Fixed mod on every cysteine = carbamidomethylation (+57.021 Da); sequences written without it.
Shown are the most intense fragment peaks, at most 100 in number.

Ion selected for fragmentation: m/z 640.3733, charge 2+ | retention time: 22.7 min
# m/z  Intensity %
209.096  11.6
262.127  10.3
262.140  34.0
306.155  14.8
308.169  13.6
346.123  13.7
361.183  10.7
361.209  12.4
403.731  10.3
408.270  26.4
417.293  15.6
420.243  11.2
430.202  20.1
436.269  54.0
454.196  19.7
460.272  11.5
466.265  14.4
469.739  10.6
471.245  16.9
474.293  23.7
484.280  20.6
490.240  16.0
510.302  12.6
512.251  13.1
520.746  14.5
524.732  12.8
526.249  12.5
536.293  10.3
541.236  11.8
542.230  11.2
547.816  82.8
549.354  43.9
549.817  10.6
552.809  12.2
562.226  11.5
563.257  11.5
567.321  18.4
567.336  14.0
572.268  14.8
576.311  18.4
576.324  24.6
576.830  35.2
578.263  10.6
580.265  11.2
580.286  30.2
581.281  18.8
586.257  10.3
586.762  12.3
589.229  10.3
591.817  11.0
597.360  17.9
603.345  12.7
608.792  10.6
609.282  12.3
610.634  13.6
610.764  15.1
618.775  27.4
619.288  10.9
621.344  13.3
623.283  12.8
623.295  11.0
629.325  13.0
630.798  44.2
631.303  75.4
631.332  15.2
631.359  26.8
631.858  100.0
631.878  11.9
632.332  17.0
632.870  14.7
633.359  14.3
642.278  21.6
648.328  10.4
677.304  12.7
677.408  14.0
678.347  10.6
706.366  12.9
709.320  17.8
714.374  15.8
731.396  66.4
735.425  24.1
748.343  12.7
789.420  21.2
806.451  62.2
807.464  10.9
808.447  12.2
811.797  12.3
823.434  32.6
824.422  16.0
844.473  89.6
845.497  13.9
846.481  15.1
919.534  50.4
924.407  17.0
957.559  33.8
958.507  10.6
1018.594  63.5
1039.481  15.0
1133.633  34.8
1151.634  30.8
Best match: KGHLIQEIVDK
Certainty: 0.65
Runners-up: KGHIIQEIVDK, probability 0.35
Leucine and isoleucine cannot be told apart here.
Neutral mass: 1278.732 Da
Fragment ions (top candidate):
- 262.140: y2
- 306.155: b3-NH3
- 361.209: y3
- 403.731: b7++
- 408.270: a4
- 436.269: b4
- 460.272: b8++
- 474.293: y4
- 484.280: int LIQE
- 547.816: y9++
- 549.354: b5
- 567.321: b10++
- 576.324: y10++
- 576.830: y10++ isotope
- 603.345: y5
- 631.359: prec-H2O++
- 631.858: prec-NH3++
- 677.408: b6
- 714.374: y6-NH3
- 731.396: y6
- 789.420: b7-NH3
- 806.451: b7
- 844.473: y7
- 919.534: b8
- 957.559: y8
- 1018.594: b9
- 1133.633: b10
- 1151.634: y10

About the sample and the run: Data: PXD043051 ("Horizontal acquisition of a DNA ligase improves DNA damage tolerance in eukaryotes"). Origin (species): Adineta vaga. Sample details: material: whole animal soluble protein extract. The protein sample was treated with trypsin for digestion. Measurements were performed with timsTOF Pro as the instrument.